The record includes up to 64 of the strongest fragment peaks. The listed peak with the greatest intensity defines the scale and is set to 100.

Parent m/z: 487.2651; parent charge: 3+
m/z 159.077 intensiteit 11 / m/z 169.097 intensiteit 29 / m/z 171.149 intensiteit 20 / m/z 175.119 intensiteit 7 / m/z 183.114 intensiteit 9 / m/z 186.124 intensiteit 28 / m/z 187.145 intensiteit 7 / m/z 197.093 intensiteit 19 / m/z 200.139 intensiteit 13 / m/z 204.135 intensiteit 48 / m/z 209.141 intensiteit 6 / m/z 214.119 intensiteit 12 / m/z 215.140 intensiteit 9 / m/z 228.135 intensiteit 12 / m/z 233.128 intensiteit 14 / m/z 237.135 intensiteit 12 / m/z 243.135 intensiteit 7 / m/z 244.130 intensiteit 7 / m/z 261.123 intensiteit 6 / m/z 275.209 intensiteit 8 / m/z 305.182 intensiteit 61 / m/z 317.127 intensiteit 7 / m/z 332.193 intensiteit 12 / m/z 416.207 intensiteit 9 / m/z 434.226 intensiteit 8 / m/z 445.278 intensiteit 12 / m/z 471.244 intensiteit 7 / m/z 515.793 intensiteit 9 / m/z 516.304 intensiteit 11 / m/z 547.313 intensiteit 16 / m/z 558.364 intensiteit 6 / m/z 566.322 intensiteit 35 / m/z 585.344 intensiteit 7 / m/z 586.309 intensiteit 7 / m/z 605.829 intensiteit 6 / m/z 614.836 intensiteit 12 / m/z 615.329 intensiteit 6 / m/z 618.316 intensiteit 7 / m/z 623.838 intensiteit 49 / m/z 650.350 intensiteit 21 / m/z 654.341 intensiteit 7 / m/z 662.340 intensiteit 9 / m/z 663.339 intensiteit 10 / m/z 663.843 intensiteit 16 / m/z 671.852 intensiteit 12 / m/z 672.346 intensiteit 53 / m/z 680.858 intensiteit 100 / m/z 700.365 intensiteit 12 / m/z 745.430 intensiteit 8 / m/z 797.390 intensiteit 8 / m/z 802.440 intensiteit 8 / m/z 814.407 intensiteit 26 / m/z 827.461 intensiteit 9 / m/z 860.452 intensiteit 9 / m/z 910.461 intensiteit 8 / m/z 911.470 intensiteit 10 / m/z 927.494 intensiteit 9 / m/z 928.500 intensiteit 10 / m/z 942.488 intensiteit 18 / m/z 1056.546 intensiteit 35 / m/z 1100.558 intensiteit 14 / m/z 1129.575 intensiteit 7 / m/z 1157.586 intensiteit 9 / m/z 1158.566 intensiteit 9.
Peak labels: 204.14 y2+ +GK; 305.18 y3+ +T; 434.23 y4+ +E; 547.31 y5+ +L; 662.34 y6+ +D; 515.79 y9++ +VRL; 566.32 y10++ +T; 623.84 y11++ +D; 680.86 y12++ +N; 214.12 b2+ +VN; 614.84 y11-H2O++; 615.33 y11-NH3++; 671.85 y12-H2O++; 672.35 y12-NH3++; 197.09 b2-NH3+; 186.12 a2+; 159.08 TG internal; 215.14 LE-CO internal; 243.14 LE internal; 471.24 LDLE internal
Candidate: VNDTVRLDLETGK [0.99]
Molecular formula: C61H106N18O23; Calculated mass: 1458.7678 Da; Mass error: +3.9 ppm; Matched intensity: 50%; Cleavages seen: 9 of 12; Measured neutral mass: 1458.773 Da

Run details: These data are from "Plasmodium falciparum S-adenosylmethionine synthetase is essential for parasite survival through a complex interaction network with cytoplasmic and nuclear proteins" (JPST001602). Recorded for this sample: organism: Plasmodium falciparum; strain: NF54; extract: streptavidin pull-down of biotinylated proteins; method: nanoLC-MS/MS Orbitrap Exploris 480 DDA positive mode. Peptides were produced with trypsin as the protease. The method of fragmentation was HCD.